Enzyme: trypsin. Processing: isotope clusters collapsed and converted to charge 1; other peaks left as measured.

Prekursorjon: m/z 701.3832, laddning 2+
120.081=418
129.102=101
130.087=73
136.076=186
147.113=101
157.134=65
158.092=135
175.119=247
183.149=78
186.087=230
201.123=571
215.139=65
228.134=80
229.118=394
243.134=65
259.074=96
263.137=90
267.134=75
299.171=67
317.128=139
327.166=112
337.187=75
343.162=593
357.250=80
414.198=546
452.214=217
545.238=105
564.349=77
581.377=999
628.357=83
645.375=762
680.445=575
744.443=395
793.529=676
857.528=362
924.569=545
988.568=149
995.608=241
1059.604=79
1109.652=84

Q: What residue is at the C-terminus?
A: R (arginine).

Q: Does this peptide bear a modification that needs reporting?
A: Yes: oxidation on M10.

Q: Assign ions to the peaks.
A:
175.119,y1
645.375,y5
744.443,y6
857.528,y7
988.568,y8
1059.604,y9
229.118,b2
343.162,b3
414.198,b4
545.238,b5
158.092,y1-NH3
581.377,y5-CH4SO
680.445,y6-CH4SO
793.529,y7-CH4SO
924.569,y8-CH4SO
995.608,y9-CH4SO
1109.652,y10-CH4SO
201.123,a2
186.087,internal NA
228.134,internal LN
299.171,internal LNA
317.128,internal NAM

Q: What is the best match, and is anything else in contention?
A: DLNAMLVPLM[+15.9949]LR (prob. 99%)